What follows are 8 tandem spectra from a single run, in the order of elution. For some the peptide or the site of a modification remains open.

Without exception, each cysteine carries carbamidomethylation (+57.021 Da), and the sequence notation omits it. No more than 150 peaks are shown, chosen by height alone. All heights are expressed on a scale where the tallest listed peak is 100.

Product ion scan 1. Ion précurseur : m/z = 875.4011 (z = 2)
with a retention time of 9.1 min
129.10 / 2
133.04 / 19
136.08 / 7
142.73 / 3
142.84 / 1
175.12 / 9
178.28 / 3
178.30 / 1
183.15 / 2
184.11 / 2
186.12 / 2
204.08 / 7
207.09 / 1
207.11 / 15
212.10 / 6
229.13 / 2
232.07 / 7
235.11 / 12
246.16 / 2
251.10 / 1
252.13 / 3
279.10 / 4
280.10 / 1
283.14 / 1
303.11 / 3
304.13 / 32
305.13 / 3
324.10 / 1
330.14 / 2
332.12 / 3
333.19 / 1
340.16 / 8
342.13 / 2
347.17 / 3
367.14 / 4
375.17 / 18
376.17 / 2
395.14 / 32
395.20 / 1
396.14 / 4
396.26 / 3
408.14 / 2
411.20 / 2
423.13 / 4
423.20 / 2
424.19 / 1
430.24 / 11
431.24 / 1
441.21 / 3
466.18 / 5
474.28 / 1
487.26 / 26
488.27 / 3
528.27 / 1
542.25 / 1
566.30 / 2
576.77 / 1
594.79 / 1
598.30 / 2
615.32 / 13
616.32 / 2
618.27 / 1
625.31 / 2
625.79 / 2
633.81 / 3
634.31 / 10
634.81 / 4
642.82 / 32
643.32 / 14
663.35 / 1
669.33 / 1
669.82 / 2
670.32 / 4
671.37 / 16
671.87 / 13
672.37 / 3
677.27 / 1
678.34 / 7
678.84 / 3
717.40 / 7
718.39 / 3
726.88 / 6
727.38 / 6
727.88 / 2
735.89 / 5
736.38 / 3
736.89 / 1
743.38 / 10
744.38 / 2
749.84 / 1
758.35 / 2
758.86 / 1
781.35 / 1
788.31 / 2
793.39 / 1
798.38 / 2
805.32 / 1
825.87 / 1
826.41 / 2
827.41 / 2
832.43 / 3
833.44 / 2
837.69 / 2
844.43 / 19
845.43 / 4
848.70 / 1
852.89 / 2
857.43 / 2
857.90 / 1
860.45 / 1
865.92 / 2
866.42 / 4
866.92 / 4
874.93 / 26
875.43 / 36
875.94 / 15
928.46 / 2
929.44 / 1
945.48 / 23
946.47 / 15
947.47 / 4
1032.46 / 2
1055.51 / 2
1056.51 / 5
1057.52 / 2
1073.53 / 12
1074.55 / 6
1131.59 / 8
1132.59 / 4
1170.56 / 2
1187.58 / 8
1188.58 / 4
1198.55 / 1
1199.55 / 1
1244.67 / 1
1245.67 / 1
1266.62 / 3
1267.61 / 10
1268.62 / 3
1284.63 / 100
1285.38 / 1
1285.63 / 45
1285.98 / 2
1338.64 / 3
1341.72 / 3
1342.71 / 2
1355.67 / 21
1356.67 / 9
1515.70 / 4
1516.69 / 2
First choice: AYCAPNQTTQQGPSAR (prob. 0.99)
Precursor mass error: -1.4 ppm
Explained intensity: 65%
From protein: Polyadenylate-binding protein (Pabpc6, Q9D4E6)
Measured neutral mass: 1748.788 Da
Fragment annotation: 1284.63 -> y12 | 1285.63 -> y12 M+1 | 395.14 -> b3 | 642.82 -> y12^2 | 487.26 -> y5 | 945.48 -> y9 | 1355.67 -> y13 | 844.43 -> y8 | 133.04 -> imm C(cam) | 207.11 -> a2 | 946.47 -> y9 M+1 | 643.32 -> y12^2 M+1 | 615.32 -> y6 | 235.11 -> b2 | 1073.53 -> y10 | 430.24 -> y4 | 1267.61 -> y12-17 | 634.31 -> y12-17^2 | 743.38 -> y7 | 1356.67 -> y13 M+1 | 175.12 -> y1 | 1187.58 -> y11 | 340.16 -> internal PNQ | 232.07 -> internal CA | 136.08 -> imm Y | 204.08 -> internal CA-28 | 678.34 -> y13^2 | 212.10 -> internal PN | 466.18 -> b4 | 1056.51 -> y10-17 | 1515.70 -> y14 | 367.14 -> a3 | 845.43 -> y8 M+1 | 634.81 -> y12-17^2 M+1 | 1188.58 -> y11 M+1 | 396.14 -> b3 M+1 | 947.47 -> y9 M+2 | 488.27 -> y5 M+1 | 1268.62 -> y12-17 M+1 | 633.81 -> y12-18^2 | 441.21 -> internal PNQT | 1266.62 -> y12-18 | 678.84 -> y13^2 M+1 | 1338.64 -> y13-17 | 758.35 -> y14^2 | 1057.52 -> y10-17 M+1 | 246.16 -> y2 | 928.46 -> y9-17 | 616.32 -> y6 M+1 | 1170.56 -> y11-17 | 669.82 -> y13-17^2 | 229.13 -> y2-17 | 411.20 -> internal APNQ | 826.41 -> y8-18 | 184.11 -> internal PN-28 | 1516.69 -> y14 M+1 | 827.41 -> y8-18 M+1 | 744.38 -> y7 M+1 | 1055.51 -> y10-18 | 788.31 -> b7-17 | 669.33 -> y13-18^2 | 333.19 -> y3 | 528.27 -> y10-18^2 | 283.14 -> internal APN | 749.84 -> y14-17^2 | 542.25 -> internal PNQTT | 758.86 -> y14^2 M+1 | 324.10 -> internal YC | 677.27 -> b6

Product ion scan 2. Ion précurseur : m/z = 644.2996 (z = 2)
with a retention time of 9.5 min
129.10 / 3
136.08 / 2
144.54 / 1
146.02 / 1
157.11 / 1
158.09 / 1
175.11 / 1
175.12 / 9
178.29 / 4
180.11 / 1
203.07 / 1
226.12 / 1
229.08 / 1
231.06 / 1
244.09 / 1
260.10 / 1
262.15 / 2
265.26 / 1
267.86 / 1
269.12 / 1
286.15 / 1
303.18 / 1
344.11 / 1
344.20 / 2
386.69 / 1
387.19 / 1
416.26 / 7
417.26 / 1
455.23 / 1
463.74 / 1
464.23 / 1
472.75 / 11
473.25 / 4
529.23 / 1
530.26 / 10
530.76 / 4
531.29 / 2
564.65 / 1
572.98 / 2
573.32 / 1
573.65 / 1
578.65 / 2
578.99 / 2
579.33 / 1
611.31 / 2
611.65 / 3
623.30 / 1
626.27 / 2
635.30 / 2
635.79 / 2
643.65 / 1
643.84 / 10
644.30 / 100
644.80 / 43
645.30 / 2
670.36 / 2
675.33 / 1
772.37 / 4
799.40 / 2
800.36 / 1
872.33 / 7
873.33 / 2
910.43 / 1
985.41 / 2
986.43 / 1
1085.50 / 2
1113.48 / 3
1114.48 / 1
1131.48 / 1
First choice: [Acetyl]-ADDQERDLQR (prob. 0.99)
Precursor mass error: -0.4 ppm
Explained intensity: 77%
From protein: Tetratricopeptide repeat protein 12 (Ttc12, Q8BW49)
Measured neutral mass: 1286.585 Da
Fragment annotation: 644.30 -> precursor^2 | 644.80 -> precursor^2 M+1 | 472.75 -> y7^2 | 530.26 -> y8^2 | 175.12 -> y1 | 416.26 -> y3 | 872.33 -> b7 | 530.76 -> y8^2 M+1 | 473.25 -> y7^2 M+1 | 1113.48 -> b9 | 344.20 -> y5^2 | 645.30 -> precursor^2 M+2 | 531.29 -> y4 | 635.30 -> precursor-18^2 | 799.40 -> y6-17 | 670.36 -> y5-17 | 1114.48 -> b9 M+1 | 231.06 -> internal DD | 158.09 -> y1-17 | 303.18 -> y2 | 463.74 -> y7-18^2 | 229.08 -> b2 | 286.15 -> y2-17 | 464.23 -> y7-17^2 | 344.11 -> b3 | 417.26 -> y3 M+1 | 203.07 -> internal DD-28 | 157.11 -> y1-18

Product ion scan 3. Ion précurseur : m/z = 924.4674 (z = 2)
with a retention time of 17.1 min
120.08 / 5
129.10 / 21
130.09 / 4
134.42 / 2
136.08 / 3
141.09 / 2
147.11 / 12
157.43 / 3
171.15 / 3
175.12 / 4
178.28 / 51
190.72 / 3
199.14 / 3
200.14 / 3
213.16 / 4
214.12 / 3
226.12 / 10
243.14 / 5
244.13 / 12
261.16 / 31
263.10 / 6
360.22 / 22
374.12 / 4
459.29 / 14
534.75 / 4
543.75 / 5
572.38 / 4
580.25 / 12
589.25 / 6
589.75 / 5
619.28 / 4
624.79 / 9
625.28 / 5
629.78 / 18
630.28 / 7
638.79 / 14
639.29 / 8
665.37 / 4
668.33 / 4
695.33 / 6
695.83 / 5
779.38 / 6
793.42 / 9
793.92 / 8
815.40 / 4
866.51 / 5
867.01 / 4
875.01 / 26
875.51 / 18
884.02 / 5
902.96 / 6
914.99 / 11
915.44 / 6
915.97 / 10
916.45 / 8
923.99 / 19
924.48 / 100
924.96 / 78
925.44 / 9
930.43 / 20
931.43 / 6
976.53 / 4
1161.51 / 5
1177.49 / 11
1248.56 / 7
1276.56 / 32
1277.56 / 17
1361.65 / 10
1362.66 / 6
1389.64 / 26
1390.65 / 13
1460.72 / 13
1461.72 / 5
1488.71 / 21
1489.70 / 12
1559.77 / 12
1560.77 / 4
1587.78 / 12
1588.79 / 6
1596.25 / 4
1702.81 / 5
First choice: FDAERPVDCSVIVVNK (prob. 0.99)
Precursor mass error: -2.4 ppm
Explained intensity: 49%
From protein: Nuclear receptor coactivator 5 (Ncoa5, Q91W39)
Measured neutral mass: 1846.920 Da
Fragment annotation: 1276.56 -> b11 | 261.16 -> y2 | 1389.64 -> b12 | 360.22 -> y3 | 129.10 -> y1-18 | 1488.71 -> b13 | 930.43 -> b8 | 629.78 -> b11-18^2 | 1277.56 -> b11 M+1 | 638.79 -> b11^2 | 459.29 -> y4 | 1390.65 -> b12 M+1 | 1460.72 -> a13 | 580.25 -> b10-18^2 | 244.13 -> y2-17 | 147.11 -> y1 | 1587.78 -> b14 | 1177.49 -> b10 | 1361.65 -> a12 | 793.42 -> y14^2 | 639.29 -> b11^2 M+1 | 793.92 -> y14^2 M+1 | 630.28 -> b11-18^2 M+1 | 1248.56 -> a11 | 1362.66 -> a12 M+1 | 263.10 -> b2 | 1588.79 -> b14 M+1 | 589.25 -> b10^2 | 695.33 -> b12^2 | 931.43 -> b8 M+1 | 695.83 -> b12^2 M+1 | 1461.72 -> a13 M+1 | 243.14 -> y2-18 | 589.75 -> b10^2 M+1 | 120.08 -> imm F | 815.40 -> b7 | 619.28 -> b5 | 130.09 -> y1-17 | 213.16 -> internal VI | 572.38 -> y5 | 171.15 -> internal VV-28 | 214.12 -> internal VN | 199.14 -> internal VV

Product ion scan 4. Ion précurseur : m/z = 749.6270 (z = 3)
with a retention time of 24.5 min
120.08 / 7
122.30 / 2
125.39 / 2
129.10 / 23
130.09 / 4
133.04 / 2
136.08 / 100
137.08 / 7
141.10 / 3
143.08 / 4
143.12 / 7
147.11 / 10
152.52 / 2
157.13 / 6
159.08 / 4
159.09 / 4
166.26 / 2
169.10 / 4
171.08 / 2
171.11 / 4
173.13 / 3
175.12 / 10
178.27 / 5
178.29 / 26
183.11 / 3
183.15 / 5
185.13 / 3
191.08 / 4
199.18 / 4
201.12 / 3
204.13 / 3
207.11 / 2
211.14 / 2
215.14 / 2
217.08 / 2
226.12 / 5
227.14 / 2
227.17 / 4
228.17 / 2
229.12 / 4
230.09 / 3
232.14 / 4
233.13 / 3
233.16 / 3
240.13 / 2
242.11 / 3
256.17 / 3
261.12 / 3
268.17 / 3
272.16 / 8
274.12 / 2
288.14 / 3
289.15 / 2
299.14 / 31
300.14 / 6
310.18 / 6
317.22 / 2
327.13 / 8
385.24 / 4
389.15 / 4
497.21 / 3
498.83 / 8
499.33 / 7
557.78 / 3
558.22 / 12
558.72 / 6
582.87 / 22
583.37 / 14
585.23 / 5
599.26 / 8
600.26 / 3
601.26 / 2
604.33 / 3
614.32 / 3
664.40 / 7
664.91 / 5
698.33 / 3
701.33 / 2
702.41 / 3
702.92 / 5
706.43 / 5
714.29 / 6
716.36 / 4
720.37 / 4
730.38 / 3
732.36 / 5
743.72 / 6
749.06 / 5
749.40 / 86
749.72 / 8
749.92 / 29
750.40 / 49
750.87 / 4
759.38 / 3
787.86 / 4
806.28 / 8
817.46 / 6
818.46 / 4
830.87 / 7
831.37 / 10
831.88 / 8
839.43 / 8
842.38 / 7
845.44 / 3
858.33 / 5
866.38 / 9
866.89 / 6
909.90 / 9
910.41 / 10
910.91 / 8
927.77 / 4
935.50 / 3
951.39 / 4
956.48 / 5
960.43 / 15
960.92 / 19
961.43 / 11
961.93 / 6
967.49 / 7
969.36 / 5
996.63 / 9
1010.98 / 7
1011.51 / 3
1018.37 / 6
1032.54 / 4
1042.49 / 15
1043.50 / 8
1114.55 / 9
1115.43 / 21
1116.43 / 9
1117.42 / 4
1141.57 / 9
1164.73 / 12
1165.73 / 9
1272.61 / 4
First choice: SCGLCDLYYPCCLCDYK (prob. 0.99)
Precursor mass error: -0.9 ppm
Explained intensity: 22%
From protein: Outer dense fiber protein 1 (Odf1, Q61999)
Measured neutral mass: 2245.859 Da
Fragment annotation: 136.08 -> imm Y | 129.10 -> y1-18 | 1115.43 -> y8 | 558.22 -> y8^2 | 147.11 -> y1 | 1116.43 -> y8 M+1 | 137.08 -> imm Y M+1 | 310.18 -> y2 | 558.72 -> y8^2 M+1 | 1018.37 -> y7 | 858.33 -> y6 | 585.23 -> y4 | 969.36 -> b8 | 389.15 -> internal LCD | 130.09 -> y1-17 | 698.33 -> y5 | 133.04 -> imm C(cam)

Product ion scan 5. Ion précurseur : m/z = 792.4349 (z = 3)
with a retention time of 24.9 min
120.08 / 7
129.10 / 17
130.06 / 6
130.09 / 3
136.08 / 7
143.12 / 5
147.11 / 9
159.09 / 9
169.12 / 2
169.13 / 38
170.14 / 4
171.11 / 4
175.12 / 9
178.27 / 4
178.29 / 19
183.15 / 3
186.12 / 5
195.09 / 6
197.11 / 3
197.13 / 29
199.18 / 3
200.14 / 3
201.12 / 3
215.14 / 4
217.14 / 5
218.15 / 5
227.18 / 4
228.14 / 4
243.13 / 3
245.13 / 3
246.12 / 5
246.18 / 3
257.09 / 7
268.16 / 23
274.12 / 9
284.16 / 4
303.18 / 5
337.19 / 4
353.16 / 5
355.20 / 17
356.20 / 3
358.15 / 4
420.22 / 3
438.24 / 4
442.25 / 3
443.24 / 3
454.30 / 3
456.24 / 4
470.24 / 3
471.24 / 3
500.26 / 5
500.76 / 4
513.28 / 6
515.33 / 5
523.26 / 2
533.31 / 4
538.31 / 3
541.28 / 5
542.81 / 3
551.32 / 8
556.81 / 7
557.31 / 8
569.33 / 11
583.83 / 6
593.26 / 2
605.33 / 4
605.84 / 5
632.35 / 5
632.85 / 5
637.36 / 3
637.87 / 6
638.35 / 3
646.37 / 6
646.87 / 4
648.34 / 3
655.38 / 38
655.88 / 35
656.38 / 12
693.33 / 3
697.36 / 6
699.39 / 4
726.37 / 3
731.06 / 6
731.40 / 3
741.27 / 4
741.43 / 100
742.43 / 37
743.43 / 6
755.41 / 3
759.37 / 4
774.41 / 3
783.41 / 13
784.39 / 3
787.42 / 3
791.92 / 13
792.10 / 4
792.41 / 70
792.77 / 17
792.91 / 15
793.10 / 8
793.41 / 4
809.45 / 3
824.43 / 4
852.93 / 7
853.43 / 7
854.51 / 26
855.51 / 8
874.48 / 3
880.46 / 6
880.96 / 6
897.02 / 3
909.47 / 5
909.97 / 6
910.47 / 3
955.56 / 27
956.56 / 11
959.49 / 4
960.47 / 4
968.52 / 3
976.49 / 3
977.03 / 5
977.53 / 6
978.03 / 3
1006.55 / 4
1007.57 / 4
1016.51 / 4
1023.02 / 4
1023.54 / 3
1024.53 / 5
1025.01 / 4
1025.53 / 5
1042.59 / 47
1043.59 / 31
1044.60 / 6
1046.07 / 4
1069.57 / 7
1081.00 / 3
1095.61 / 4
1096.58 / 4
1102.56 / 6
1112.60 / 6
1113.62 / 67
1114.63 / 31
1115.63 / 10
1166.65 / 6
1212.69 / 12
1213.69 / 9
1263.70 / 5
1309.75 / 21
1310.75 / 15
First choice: ALTHCIFRLPPPGEDLVQLAK (prob. 0.90)
Precursor mass error: -0.1 ppm
Explained intensity: 15%
From protein: Intraflagellar transport protein 140 homolog (Ift140, E9PY46)
Measured neutral mass: 2374.283 Da
Fragment annotation: 268.16 -> b3-18 | 129.10 -> y1-18 | 147.11 -> y1 | 557.31 -> b9^2 M+1 | 556.81 -> b9^2 | 1069.57 -> y10 | 120.08 -> imm F | 853.43 -> b15^2 M+1 | 852.93 -> b15^2 | 583.83 -> y11^2 | 977.53 -> y17^2 M+1 | 1112.60 -> b9 | 1166.65 -> y11 | 909.97 -> b16^2 M+1 | 731.06 -> y19^3 | 500.26 -> b8^2 | 909.47 -> b16^2 | 218.15 -> y2 | 605.84 -> b10^2 M+1 | 632.35 -> y12^2 | 977.03 -> y17^2 | 1263.70 -> y12 | 632.85 -> y12^2 M+1 | 605.33 -> b10^2 | 1023.02 -> b18^2 | 500.76 -> b8^2 M+1 | 731.40 -> y19^3 M+1 | 130.09 -> y1-17 | 968.52 -> y17-17^2 | 910.47 -> b16^2 M+2 | 897.02 -> y16^2 | 201.12 -> y2-17 | 978.03 -> y17^2 M+2 | 200.14 -> y2-18
Probable second peptide in the scan: WSPVASTLPELVQR, charge 2, m/z 791.93; its peaks: 175.12 -> y1 | 274.12 -> b2 | 303.18 -> y2 | 470.24 -> b4 | 515.33 -> y4 | 541.28 -> b5 | 741.43 -> y6 | 854.51 -> y7 | 955.56 -> y8 | 1042.59 -> y9 | 1113.62 -> y10 | 1212.69 -> y11 | 1309.75 -> y12

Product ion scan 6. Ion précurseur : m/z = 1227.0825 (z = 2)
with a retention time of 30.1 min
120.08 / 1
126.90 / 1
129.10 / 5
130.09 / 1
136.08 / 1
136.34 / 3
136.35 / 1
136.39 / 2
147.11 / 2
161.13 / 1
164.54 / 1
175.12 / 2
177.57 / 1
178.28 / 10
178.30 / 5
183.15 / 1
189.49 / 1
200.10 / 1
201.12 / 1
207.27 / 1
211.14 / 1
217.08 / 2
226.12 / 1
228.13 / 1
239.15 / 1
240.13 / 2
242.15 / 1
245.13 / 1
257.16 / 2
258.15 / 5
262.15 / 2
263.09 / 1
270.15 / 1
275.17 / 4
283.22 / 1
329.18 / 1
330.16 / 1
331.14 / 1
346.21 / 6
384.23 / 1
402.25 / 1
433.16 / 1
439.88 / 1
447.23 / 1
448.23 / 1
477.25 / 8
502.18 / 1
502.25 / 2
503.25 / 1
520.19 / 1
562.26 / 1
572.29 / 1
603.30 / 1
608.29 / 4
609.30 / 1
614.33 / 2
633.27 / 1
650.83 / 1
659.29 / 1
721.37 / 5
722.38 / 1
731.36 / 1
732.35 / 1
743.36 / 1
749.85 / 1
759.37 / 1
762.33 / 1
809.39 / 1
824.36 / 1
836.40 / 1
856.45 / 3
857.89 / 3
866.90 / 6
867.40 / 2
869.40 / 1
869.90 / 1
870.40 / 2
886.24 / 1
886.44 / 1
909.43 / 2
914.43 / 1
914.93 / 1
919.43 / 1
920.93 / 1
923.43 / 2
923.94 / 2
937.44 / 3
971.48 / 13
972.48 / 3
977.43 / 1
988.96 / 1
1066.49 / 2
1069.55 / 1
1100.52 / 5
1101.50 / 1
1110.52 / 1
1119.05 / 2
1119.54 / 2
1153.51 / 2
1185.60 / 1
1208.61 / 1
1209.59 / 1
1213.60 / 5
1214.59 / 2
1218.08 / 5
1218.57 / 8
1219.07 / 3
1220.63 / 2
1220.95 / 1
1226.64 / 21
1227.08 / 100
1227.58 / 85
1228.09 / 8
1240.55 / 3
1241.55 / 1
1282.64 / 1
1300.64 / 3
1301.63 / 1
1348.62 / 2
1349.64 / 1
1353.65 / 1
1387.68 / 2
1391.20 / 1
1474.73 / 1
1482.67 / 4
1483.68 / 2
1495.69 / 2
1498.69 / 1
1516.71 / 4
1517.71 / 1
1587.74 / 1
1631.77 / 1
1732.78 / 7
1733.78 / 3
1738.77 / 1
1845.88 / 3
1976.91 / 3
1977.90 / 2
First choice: SELQREIDELSSETDLMMAQK (prob. 0.99)
Precursor mass error: +1.7 ppm
Explained intensity: 76%
From protein: Tektin-4 (Tekt4, Q149S1)
Measured neutral mass: 2452.150 Da
Fragment annotation: 1227.08 -> precursor^2 | 1227.58 -> precursor^2 M+1 | 971.48 -> b8 | 477.25 -> y4 | 1228.09 -> precursor^2 M+2 | 1218.57 -> precursor-18^2 M+1 | 1732.78 -> b15 | 346.21 -> y3 | 866.90 -> b15^2 | 721.37 -> y6 | 1213.60 -> b10 | 1218.08 -> precursor-18^2 | 258.15 -> y2-17 | 129.10 -> y1-18 | 1100.52 -> b9 | 608.29 -> y5 | 1516.71 -> b13 | 275.17 -> y2 | 1482.67 -> y13 | 1219.07 -> precursor-18^2 M+2 | 1240.55 -> y11 | 1733.78 -> b15 M+1 | 1300.64 -> b11 | 857.89 -> b15-18^2 | 1845.88 -> b16 | 1976.91 -> b17 | 856.45 -> b7 | 972.48 -> b8 M+1 | 937.44 -> y8 | 867.40 -> b15^2 M+1 | 923.94 -> b16^2 M+1 | 923.43 -> b16^2 | 147.11 -> y1 | 257.16 -> y2-18 | 1483.68 -> y13 M+1 | 217.08 -> b2 | 1387.68 -> b12 | 1066.49 -> y9 | 1153.51 -> y10 | 1119.05 -> y19^2 | 614.33 -> b5 | 1353.65 -> y12 | 749.85 -> b13-18^2 | 1517.71 -> b13 M+1 | 836.40 -> y7 | 200.10 -> internal AQ | 1498.69 -> b13-18 | 743.36 -> b6 | 1241.55 -> y11 M+1 | 130.09 -> y1-17 | 809.39 -> b14^2 | 988.96 -> b17^2 | 201.12 -> internal LS | 263.09 -> internal MM | 914.93 -> b16-18^2 M+1 | 1282.64 -> b11-18 | 331.14 -> internal MAQ | 1110.52 -> y19-17^2 | 919.43 -> y8-18 | 914.43 -> b16-18^2 | 650.83 -> b11^2 | 609.30 -> y5 M+1 | 329.18 -> y3-17 | 330.16 -> b3 | 245.13 -> internal LM | 433.16 -> internal SETD

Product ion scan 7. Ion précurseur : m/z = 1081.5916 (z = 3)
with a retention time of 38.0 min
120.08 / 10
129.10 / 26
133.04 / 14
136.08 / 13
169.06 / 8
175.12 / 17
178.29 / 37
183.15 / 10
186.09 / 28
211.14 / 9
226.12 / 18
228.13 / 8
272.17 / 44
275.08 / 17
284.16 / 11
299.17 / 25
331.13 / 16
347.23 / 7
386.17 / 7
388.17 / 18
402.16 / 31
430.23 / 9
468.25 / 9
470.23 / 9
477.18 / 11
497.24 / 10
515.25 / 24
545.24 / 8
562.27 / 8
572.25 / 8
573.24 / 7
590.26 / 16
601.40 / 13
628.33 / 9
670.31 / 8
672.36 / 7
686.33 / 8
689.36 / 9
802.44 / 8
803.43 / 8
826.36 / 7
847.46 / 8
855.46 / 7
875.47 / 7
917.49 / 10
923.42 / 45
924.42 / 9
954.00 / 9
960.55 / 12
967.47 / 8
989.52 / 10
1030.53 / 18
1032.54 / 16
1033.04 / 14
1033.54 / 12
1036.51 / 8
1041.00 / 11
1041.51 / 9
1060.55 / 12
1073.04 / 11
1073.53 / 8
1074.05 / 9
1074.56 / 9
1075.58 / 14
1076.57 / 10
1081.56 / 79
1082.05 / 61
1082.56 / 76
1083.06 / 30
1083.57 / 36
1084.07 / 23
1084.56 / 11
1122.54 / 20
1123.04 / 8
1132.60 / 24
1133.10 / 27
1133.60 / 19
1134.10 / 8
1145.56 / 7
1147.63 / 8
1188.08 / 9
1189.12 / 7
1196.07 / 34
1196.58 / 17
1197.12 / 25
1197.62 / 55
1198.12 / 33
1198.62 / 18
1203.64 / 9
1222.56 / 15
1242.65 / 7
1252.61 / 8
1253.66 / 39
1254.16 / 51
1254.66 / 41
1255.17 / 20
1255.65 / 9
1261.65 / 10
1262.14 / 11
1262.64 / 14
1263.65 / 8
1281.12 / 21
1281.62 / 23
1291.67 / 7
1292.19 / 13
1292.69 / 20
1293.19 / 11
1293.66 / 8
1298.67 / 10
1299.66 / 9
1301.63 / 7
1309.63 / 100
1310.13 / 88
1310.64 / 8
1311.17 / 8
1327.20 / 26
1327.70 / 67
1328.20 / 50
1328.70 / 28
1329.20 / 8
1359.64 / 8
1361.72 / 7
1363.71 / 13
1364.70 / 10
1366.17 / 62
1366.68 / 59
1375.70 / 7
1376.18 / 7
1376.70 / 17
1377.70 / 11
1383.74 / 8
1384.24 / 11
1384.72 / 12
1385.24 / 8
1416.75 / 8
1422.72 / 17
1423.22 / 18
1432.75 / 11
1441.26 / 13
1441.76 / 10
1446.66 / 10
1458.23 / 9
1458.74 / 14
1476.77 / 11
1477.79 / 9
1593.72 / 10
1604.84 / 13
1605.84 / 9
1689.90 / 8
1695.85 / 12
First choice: ANIINCLQDLKPFILINDTESLWALLSK (prob. 0.60)
Measured neutral mass: 3241.753 Da
Fragment annotation: 186.09 -> b2 | 129.10 -> y1-18 | 299.17 -> b3 | 1376.70 -> y12 | 133.04 -> imm C(cam) | 1075.58 -> precursor-18^3 | 1363.71 -> b12-17 | 1377.70 -> y12 M+1 | 1364.70 -> b12-17 M+1 | 120.08 -> imm F | 686.33 -> b6 | 169.06 -> b2-17 | 1147.63 -> y10 | 347.23 -> y3

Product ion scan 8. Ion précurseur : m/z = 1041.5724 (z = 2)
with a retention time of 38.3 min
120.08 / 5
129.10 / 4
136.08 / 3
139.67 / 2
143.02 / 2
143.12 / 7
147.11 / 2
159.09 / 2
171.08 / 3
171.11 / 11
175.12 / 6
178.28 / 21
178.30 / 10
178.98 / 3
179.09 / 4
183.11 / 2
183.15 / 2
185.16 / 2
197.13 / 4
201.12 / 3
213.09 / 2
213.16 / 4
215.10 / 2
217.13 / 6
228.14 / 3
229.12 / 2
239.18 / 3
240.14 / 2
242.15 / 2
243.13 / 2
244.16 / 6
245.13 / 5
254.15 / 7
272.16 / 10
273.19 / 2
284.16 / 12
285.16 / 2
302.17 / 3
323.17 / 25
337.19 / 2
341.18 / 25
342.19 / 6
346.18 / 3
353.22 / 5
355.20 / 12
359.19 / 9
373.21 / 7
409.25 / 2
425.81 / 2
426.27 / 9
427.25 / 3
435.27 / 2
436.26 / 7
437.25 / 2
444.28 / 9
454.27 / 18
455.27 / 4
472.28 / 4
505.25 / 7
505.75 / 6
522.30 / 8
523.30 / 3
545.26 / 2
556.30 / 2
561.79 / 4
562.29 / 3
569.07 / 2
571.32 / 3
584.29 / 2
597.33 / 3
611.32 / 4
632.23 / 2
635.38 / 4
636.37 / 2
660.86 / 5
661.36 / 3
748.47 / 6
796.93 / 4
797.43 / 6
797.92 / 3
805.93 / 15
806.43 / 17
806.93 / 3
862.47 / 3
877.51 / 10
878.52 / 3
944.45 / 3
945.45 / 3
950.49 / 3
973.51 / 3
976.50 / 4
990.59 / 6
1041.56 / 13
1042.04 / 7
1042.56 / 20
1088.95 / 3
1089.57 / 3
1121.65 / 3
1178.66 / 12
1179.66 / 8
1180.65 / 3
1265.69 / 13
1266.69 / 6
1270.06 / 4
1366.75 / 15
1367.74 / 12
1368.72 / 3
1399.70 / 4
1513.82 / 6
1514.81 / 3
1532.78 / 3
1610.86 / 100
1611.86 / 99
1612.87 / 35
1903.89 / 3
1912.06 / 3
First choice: AVTSLPFTSGMIELLSFLR (prob. 0.99)
Precursor mass error: +3.4 ppm
Explained intensity: 67%
From protein: Pyridoxal phosphate phosphatase PHOSPHO2 (Phospho2, Q9D9M5)
Measured neutral mass: 2081.130 Da
Fragment annotation: 1610.86 -> y14 | 1611.86 -> y14 M+1 | 1612.87 -> y14 M+2 | 341.18 -> b4-18 | 454.27 -> b5-18 | 806.43 -> y14^2 M+1 | 1366.75 -> y12 | 805.93 -> y14^2 | 1265.69 -> y11 | 1041.56 -> precursor^2 | 1178.66 -> y10 | 284.16 -> internal TSL-18 | 1367.74 -> y12 M+1 | 171.11 -> b2 | 877.51 -> y7 | 272.16 -> b3 | 444.28 -> a5 | 359.19 -> b4 | 522.30 -> y4 | 1179.66 -> y10 M+1 | 143.12 -> a2 | 254.15 -> b3-18 | 990.59 -> y8 | 797.43 -> y14-17^2 | 217.13 -> internal PF-28 | 748.47 -> y6 | 1513.82 -> y13 | 175.12 -> y1 | 342.19 -> b4-18 M+1 | 244.16 -> a3 | 1266.69 -> y11 M+1 | 245.13 -> internal PF | 120.08 -> imm F | 455.27 -> b5-18 M+1 | 796.93 -> y14-18^2 | 635.38 -> y5 | 472.28 -> b5 | 1514.81 -> y13 M+1 | 797.92 -> y14-17^2 M+1 | 1121.65 -> y9 | 201.12 -> internal VT | 862.47 -> y15^2 | 806.93 -> y14^2 M+2 | 346.18 -> internal PFT | 302.17 -> internal TSL | 878.52 -> y7 M+1 | 285.16 -> internal TSL-18 M+1 | 243.13 -> internal IE | 435.27 -> y3 | 183.11 -> internal VT-18

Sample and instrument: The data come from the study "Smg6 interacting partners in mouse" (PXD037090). The sample was obtained from Mus musculus. The study asks how the NMD endonuclease SMG6 acts in male germ cells and whether it links to the chromatoid body and the piRNA pathway. Testis lysates from adult mice were immunoprecipitated with anti-SMG6, anti-SMG7 or rabbit IgG control, and the bound proteins were identified by mass spectrometry. The sample: material: chromatoid body from testis; genotype: control (Smg6 floxed, Ngn3-Cre negative); extract: DDX4 immunoprecipitation (chromatoid body isolation). For digestion, trypsin was used. Instrument: LTQ Orbitrap Elite (fragmentation by HCD).